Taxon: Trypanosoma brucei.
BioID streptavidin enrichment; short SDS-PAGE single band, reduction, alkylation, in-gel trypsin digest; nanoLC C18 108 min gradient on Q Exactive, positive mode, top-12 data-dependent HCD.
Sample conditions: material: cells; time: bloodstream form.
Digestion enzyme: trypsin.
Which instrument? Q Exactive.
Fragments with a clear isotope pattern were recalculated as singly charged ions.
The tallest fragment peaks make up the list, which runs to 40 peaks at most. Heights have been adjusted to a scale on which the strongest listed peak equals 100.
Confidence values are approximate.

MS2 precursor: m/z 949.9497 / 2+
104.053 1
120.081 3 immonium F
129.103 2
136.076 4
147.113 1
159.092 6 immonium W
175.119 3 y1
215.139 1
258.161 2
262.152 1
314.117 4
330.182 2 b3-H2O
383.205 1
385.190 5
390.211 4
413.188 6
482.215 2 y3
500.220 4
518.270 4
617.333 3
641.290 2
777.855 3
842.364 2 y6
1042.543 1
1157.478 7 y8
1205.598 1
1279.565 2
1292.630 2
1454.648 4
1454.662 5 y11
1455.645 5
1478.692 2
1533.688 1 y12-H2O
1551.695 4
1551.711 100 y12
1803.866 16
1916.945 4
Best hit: FSLPPSLWEC[Carbamidomethyl]TVC[Carbamidomethyl]FR [90%]
Modifications: carbamidomethylation on C10 and carbamidomethylation on C13
Molecular formula: C87H127N21O23S2
Calculated monoisotopic mass: 1897.8855 Da
Precursor mass error: -0.3 ppm
Backbone bonds with an ion: 6 of 14
Protein: FYVE-type domain-containing protein (Tb09.211.1950, Q38DV9)
Measured neutral mass: 1897.885 Da
Order not shown by the fragments: F1-L3, P5-L7, W8-E9, C10-V12, C13-F14